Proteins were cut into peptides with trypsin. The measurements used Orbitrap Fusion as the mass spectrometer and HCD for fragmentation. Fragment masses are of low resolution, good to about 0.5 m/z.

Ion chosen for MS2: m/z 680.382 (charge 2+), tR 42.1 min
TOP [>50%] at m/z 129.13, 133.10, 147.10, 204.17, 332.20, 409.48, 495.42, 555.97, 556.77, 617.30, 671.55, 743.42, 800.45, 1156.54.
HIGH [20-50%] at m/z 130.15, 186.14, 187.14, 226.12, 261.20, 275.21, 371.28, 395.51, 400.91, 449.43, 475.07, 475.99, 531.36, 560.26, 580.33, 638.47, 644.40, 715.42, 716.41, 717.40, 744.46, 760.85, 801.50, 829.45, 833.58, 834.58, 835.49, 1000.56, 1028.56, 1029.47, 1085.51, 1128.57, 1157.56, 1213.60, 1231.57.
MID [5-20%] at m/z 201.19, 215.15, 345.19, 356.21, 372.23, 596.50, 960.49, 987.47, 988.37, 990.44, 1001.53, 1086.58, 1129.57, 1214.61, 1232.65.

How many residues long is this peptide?
Length: 13 residues.

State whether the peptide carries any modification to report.
No, none.

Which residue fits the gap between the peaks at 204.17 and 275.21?
Observed 71.04, residue mass 71.04, matched to alanine (A).

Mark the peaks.
147.10: y1 +K; 204.17: y2 +G; 275.21: y3 +A; 332.20: y4 +G; 560.26: y6 +PM; 617.30: y7 +G; 716.41: y8 +V; 829.45: y9 +L; 531.36: b4; 644.40: b5 +L; 743.42: b6 +V; 800.45: b7 +G; 400.91: b7^2+; 449.43: b8^2+ +P; 1028.56: b9 +M; 1085.51: b10 +G; 1156.54: b11 +A; 1213.60: b12 +G; 186.14: y2-18; 129.13: a1; 356.21: a3; 671.55: prec-18^2+; 717.40: y8 iso1; 744.46: b6 iso1; 801.50: b7 iso1; 1029.47: b9 iso1; 1086.58: b10 iso1; 1157.56: b11 iso1; 1214.61: b12 iso1

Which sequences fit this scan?
1) RNIFLVGPMGAGK, high, 99%

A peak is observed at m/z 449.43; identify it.
For m/z 449.43, the assignment is b8^2+: the first 8 residues (RNIFLVGP), charge 2+.

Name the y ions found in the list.
y1, y2, y3, y4, y6, y7, y8 and y9.

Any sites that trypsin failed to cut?
The chain stayed uncut after R1, which makes 1.